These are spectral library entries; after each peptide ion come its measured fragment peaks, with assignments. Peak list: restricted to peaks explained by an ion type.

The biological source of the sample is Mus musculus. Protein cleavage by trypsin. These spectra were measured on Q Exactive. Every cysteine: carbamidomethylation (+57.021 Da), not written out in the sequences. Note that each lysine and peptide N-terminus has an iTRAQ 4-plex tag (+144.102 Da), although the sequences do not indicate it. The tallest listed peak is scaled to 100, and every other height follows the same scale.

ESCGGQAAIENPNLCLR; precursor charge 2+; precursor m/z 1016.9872
[
(145.108;34) cleaved tag
(158.092;11) y1-NH3
(175.119;50) y1
(212.103;51) int. NP
(246.127;16) int. LC-CO
(246.156;50) a1
(271.176;11) y2-NH3
(274.123;15) int. LC
(274.151;65) b1
(288.203;18) y2
(325.186;32) int. PNL
(333.189;8) a2
(361.184;26) b2
(431.206;20) y3-NH3
(448.233;19) y3
(485.217;17) int. PNLC
(493.219;33) a3
(521.214;27) b3
(561.317;18) y4
(578.236;30) b4
(607.264;8) a5
(635.258;53) b5
(658.334;16) y5-NH3
(675.358;9) y5
(735.320;32) a6
(755.387;25) y6-NH3
(763.316;100) b6
(772.413;78) y6
(817.328;8) b7-NH3
(834.353;66) b7
(869.430;22) y7-NH3
(886.456;54) y7
(905.390;46) b8
(1128.584;25) y9
(1199.619;32) y10
(1270.656;30) y11
(1512.752;13) y14
]
Match confidence: 99%

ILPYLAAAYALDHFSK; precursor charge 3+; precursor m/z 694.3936
[
(110.071;33) imm. H
(136.076;75) imm. Y
(145.109;67) cleaved tag
(207.113;13) int. AY-CO
(211.144;13) int. LP
(230.198;24) a1
(233.128;53) int. PY-CO
(235.107;15) int. AY
(253.093;13) int. DH
(258.193;48) b1
(261.123;71) int. PY
(291.215;37) y1
(331.691;23) y4^2+
(371.277;45) b2
(374.207;50) int. LPY
(378.246;100) y2
(445.244;25) int. PYLA
(516.281;14) int. PYLAA
(525.315;92) y3
(587.318;11) int. PYLAAA
(603.399;12) a4
(631.394;61) b4
(662.374;87) y4
(744.477;59) b5
(777.401;53) y5
(815.513;41) b6
(886.552;30) b7
(890.486;35) y6
(957.589;22) b8
(961.521;42) y7
(1124.587;30) y8
(1195.620;25) y9
(1266.663;16) y10
(1267.664;16) y10 iso1
(1337.700;13) y11
]
Match confidence: 99%

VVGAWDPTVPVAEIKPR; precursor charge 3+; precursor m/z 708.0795
[
(145.108;28) cleaved tag
(158.092;13) y1-NH3
(159.092;18) imm. W
(169.134;21) int. VP-CO
(171.113;10) int. VA
(175.119;51) y1
(181.097;24) int. PT-H2O
(197.129;12) int. VP
(199.108;9) int. PT
(244.177;13) b1
(272.172;11) y2
(343.246;11) b2
(400.268;17) b3
(443.310;8) a4
(471.305;50) b4
(527.331;28) y8^2+
(629.392;8) a5
(657.385;11) b5
(657.454;15) y4
(772.412;86) b6
(782.491;14) int. PVAEIK
(786.496;10) y5
(857.533;37) y6
(952.503;11) b8-H2O
(956.604;17) y7
(1053.654;100) y8
]
Match confidence: 99%